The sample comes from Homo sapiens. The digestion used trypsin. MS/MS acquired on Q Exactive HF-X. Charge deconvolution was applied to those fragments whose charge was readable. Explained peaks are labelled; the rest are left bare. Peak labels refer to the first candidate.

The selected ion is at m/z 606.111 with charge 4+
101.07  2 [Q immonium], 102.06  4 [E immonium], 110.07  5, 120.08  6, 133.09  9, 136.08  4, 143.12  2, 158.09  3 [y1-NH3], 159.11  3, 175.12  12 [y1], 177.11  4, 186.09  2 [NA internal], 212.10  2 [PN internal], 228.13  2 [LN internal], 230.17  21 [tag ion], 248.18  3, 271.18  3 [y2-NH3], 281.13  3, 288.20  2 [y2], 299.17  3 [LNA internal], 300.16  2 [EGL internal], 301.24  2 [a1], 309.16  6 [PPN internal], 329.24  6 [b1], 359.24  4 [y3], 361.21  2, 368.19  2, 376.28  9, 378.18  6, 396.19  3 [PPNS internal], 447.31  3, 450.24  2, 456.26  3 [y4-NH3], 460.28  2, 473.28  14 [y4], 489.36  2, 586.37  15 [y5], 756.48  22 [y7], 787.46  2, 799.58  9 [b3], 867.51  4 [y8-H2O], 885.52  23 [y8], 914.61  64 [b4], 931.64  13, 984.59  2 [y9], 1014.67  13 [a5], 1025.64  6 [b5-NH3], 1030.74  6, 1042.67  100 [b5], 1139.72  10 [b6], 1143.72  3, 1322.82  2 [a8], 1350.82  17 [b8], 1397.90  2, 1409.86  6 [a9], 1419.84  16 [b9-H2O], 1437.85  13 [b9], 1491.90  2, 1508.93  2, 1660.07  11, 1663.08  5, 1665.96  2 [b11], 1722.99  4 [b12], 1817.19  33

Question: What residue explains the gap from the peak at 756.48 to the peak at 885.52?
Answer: With a residue mass of 129.04, glutamate (E) matches the gap of 129.04.

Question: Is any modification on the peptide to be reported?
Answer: Yes, it has a TMT 6/10/11-plex tag on the N-terminus and a TMT 6/10/11-plex tag on K3.

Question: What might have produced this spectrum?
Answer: [TMT6plex]-VLK[TMT6plex]DQPPNSVEGLLNALR (99%)

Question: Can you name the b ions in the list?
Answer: b1, b3, b4, b5, b6, b8, b9, b11 and b12.